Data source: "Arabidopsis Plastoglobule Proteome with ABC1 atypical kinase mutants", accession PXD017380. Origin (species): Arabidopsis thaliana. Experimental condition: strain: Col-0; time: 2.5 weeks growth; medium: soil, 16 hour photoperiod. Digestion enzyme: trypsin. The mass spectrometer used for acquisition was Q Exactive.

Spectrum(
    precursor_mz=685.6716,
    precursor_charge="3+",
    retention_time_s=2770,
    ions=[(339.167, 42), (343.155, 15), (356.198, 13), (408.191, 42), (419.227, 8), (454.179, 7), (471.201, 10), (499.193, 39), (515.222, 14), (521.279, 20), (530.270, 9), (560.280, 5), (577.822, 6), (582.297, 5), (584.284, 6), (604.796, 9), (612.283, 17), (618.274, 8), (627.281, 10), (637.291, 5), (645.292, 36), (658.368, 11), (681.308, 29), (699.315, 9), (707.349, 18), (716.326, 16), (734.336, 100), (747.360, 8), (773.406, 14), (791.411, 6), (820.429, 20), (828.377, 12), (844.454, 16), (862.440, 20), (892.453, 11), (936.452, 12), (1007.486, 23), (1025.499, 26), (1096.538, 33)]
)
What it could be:
1. [-17.0265]-QVQC[+57.0215]ISFIAYKPPSFTDA [0.99]
Modifications: cyclisation to pyroglutamate on the N-terminus and carbamidomethylation on C4 | Elemental formula: C95H139N21O28S | Theoretical neutral mass: 2053.9819 Da | Precursor mass error: +5.4 ppm | Explained intensity: 61% | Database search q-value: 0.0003 | Stretches of unproven order: Q1-Q3, F7-I8, P13-A18
Peak labels: y6 = 637.291; y7 = 734.336; y8 = 862.440; y9 = 1025.499; y10 = 1096.538; b3 = 339.167; b4 = 499.193; b5 = 612.283; b6 = 699.315; y7-H2O = 716.326; y9-H2O = 1007.486; b6-H2O = 681.308; b7-H2O = 828.377; a4 = 471.201; a5 = 584.284; internal-SFIA = 419.227; internal-PPSFTD = 645.292